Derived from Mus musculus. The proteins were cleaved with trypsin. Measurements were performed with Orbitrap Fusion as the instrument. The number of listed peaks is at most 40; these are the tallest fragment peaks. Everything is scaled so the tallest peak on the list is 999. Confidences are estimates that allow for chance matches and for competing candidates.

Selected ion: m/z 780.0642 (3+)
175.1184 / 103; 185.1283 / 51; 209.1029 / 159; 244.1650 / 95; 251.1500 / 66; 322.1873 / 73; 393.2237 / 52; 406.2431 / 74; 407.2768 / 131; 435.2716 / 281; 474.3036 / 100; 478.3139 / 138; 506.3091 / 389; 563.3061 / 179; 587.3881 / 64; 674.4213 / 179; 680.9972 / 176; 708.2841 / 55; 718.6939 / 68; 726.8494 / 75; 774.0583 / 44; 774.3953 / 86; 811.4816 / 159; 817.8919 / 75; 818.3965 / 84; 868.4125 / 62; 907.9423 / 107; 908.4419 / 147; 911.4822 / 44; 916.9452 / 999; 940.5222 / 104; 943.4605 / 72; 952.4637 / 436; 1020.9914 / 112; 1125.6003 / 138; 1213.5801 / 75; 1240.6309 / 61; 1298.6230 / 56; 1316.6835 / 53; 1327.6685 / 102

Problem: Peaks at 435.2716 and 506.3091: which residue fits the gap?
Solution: The residue mass of alanine (A) is 71.0371, which matches the gap of 71.0375.

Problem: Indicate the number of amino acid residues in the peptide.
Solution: Number of residues: 22.

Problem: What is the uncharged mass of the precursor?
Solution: 2337.171 Da, from (m/z − 1.00728) × 3.

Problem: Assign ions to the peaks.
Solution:
mz,ion
175.12,y1
474.30,y4
587.39,y5
674.42,y6
811.48,y7
406.24,y7++
940.52,y8
1125.60,y10
563.31,y10++
1240.63,y11
1327.67,y12
817.89,y15++
868.41,y16++
916.95,y17++
952.46,y18++
1020.99,y19++
681.00,y19+++
718.69,y20+++
185.13,b2
435.27,b4
506.31,b5
1213.58,b12
907.94,y17-H2O++
943.46,y18-H2O++
407.28,a4
478.31,a5
774.06,parent-H2O+++
774.40,parent-NH3+++
209.10,int(HA)
251.15,int(LH)
322.19,int(LHA)
818.40,y15++ isotope
908.44,y17-H2O++ isotope

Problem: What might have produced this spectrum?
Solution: ALLHAPTGSYSDGQEHSISLVR
Match probability: 99%